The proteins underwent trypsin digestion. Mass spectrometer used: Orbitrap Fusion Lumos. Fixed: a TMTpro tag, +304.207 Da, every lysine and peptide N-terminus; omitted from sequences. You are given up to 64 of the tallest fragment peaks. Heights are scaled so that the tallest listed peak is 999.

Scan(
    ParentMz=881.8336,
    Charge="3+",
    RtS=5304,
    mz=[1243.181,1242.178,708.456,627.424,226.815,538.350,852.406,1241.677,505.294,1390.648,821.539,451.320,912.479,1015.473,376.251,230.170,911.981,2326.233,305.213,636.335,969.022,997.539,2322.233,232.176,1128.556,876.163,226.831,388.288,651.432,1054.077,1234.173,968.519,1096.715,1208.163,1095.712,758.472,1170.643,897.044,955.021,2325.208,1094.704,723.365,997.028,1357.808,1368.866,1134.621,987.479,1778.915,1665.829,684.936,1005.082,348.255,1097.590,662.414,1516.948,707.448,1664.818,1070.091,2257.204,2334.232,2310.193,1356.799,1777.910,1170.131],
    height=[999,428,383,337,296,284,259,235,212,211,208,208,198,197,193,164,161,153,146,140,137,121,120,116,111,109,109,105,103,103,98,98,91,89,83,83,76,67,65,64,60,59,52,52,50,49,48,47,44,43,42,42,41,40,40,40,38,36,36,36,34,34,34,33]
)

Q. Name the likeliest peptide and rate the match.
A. AEMSEYLFDKLGLSK (secure)

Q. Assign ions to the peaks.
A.
mz,ion
305.21,whole tag
348.26,a1
376.25,b1
451.32,y1
505.29,b2
538.35,y2
627.42,y6^2
636.34,b3
651.43,y3
684.94,y7^2
708.46,y4
723.37,b4
758.47,y8^2
821.54,y5
852.41,b5
876.16,parent-NH3^3
911.98,b10^2
912.48,b10^2 13C
968.52,b11^2
969.02,b11^2 13C
987.48,a6
997.03,b12^2
1015.47,b6
1070.09,y13^2
1128.56,b7
1134.62,y14^2
1368.87,y7
1390.65,b9